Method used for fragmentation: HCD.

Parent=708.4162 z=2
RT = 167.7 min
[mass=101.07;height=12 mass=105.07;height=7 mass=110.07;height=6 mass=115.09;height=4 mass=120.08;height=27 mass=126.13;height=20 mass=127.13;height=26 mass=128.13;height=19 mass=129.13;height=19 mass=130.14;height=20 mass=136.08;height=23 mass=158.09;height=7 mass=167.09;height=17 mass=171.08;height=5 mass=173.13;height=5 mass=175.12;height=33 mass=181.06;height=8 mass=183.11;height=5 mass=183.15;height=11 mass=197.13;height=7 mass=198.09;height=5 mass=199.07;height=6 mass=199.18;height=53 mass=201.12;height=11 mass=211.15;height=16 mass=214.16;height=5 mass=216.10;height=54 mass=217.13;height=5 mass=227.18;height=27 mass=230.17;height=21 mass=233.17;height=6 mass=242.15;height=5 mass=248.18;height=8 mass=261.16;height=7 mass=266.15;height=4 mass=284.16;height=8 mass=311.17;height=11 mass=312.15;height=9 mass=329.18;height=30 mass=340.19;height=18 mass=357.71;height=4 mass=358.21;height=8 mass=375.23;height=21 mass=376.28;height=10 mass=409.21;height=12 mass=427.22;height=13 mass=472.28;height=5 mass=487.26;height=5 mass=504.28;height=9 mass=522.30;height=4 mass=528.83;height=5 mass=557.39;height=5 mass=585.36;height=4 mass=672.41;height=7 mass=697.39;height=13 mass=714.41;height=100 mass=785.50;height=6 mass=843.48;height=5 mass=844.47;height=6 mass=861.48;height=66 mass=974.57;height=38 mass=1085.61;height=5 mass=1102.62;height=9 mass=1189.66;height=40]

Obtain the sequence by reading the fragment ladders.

The 2+ precursor at m/z 708.4162 corresponds to a neutral mass of 1414.818 Da.

y ions: C-terminus first, starting mass water plus a proton (19.018):
y1 175.12: +156.10 = R
y3 375.23: +200.11 = a gap that may be L/I + S, or T + V (this step gives no order)
y4 504.28: +129.05 = E
y6 714.41: +210.13 = a gap that may be L/I + P (this step gives no order)
y7 861.48: +147.07 = F
y8 974.57: +113.09 = L/I
y9 1102.62: +128.05 = Q
y10 1189.66: +87.04 = S
Mass difference, last y ion to MH+: 226.17 = possibly L/I + L/I

From these steps alone: <226.17>SQLF<210.13>E<200.11>R. I and L are not distinguished.

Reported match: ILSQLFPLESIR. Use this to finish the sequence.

The gap of 226.17 is IL, calculated 226.168.
The gap of 210.13 is PL, calculated 210.137.
The gap of 200.11 is SI, calculated 200.116.
The peptide's calculated mass is 1414.818 Da.

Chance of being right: 99%
Fragment ions:
y6+ 714.41
y7+ 861.48
int. SQ 216.10
a2+ 199.18
y10+ 1189.66
y8+ 974.57
y1+ 175.12
int. LSQ 329.18
b2+ 227.18
F immonium 120.08
y3+ 375.23
int. PL 211.15
y6-NH3+ 697.39
int. PLES 427.22
Q immonium 101.07
int. LSQ-H2O 311.17
int. PL-CO 183.15
int. LS 201.12
y4+ 504.28
y9+ 1102.62
int. LFP 358.21
y1-NH3+ 158.09
int. LF 261.16
int. LF-CO 233.17
int. SQ-H2O 198.09
int. LS-CO 173.13
int. LS-H2O 183.11
y6++ 357.71